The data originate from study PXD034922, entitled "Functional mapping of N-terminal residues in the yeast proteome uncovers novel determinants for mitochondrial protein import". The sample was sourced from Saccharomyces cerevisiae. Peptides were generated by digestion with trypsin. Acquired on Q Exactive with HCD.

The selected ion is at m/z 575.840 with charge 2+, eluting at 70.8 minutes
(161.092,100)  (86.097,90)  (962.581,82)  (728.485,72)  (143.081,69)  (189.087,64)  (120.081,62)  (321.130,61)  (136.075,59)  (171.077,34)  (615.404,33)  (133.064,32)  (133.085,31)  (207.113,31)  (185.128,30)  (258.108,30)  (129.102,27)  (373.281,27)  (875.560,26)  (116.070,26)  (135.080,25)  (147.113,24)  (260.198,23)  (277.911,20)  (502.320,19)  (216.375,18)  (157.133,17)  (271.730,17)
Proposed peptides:
- STSFLLEILK: firm, 99%
Elemental formula: C54H91N11O16
Calculated mass: 1149.6645 Da
Intensity explained: 62%
Bond coverage: 8 of 9
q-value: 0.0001
Observed mass: 1149.665 Da
Order not shown by the fragments: S1-T2
Identified fragments:
m/z 147.113: y1
m/z 260.198: y2
m/z 373.281: y3
m/z 502.320: y4
m/z 615.404: y5
m/z 728.485: y6
m/z 875.560: y7
m/z 962.581: y8
m/z 189.087: b2
m/z 129.102: y1-H2O
m/z 171.077: b2-H2O
m/z 258.108: b3-H2O
m/z 161.092: a2
m/z 86.097: imm(L/I)
m/z 120.081: imm(F)